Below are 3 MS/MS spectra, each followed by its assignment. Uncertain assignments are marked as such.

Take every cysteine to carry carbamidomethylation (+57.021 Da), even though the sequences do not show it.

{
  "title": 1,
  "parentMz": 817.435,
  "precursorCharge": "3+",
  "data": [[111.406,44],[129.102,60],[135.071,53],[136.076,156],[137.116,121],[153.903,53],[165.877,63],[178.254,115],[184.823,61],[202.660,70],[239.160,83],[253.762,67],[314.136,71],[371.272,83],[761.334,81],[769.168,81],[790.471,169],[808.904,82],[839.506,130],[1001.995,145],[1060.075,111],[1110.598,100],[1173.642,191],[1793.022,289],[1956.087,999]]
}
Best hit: ETTYYDVLGVK[+8.0142]PNATQEELK[+8.0142]K[+8.0142] (highly likely, 90%)
Formula: C90[13C]18H172N20[15N]6O37; Calculated monoisotopic mass: 2449.2803 Da
Fragment annotation: 202.660 = y3++ | 790.471 = y6 | 1173.642 = y10 | 839.506 = y15++ | 1793.022 = y16 | 1956.087 = y17 | 1060.075 = y18++ | 1110.598 = y19++ | 137.116 = y1-H2O | 314.136 = b3-H2O | 136.076 = imm(Y)

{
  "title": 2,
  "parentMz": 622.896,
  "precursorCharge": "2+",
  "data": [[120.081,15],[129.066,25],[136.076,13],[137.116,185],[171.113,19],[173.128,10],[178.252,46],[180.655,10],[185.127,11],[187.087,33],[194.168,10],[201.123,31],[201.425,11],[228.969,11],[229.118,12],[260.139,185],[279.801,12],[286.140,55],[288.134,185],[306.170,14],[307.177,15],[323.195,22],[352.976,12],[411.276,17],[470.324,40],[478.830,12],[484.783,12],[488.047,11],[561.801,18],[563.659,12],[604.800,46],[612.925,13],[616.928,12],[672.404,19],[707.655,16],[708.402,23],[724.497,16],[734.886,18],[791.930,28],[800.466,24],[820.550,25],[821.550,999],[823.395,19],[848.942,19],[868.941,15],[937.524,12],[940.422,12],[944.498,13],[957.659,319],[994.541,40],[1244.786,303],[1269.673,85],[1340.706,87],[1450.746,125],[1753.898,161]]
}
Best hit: TWK[+8.0142]PTLVILR[+10.0083] (less likely, 30%); or anything else (more likely than not, 70%)
Fragment annotation: 185.127 = y1 | 724.497 = y6 | 821.550 = y7 | 411.276 = y7++ | 957.659 = y8 | 288.134 = b2 | 470.324 = y8-H2O++ | 260.139 = a2 | 1244.786 = precursor | 323.195 = WK[+8.0142] internal

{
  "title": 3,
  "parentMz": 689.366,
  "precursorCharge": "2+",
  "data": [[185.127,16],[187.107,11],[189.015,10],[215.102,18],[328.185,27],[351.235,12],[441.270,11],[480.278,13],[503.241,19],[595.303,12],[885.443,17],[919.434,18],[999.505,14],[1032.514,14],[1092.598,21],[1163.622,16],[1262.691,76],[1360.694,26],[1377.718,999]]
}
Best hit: DVLLQVDDER[+10.0083]R[+10.0083] (almost certain, 99%)
Formula: C44[13C]12H96N10[15N]8O21; Calculated monoisotopic mass: 1376.7163 Da
Fragment annotation: 185.127 = y1 | 351.235 = y2 | 480.278 = y3 | 595.303 = y4 | 1163.622 = y9 | 1262.691 = y10 | 215.102 = b2 | 328.185 = b3 | 441.270 = b4 | 187.107 = a2 | 1377.718 = precursor

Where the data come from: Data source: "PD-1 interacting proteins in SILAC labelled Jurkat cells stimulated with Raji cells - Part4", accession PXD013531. The sample is from Homo sapiens. The protease here was trypsin. Tandem mass spectra were obtained on Orbitrap Fusion Lumos. Note that fragments of known charge are reported as if singly charged.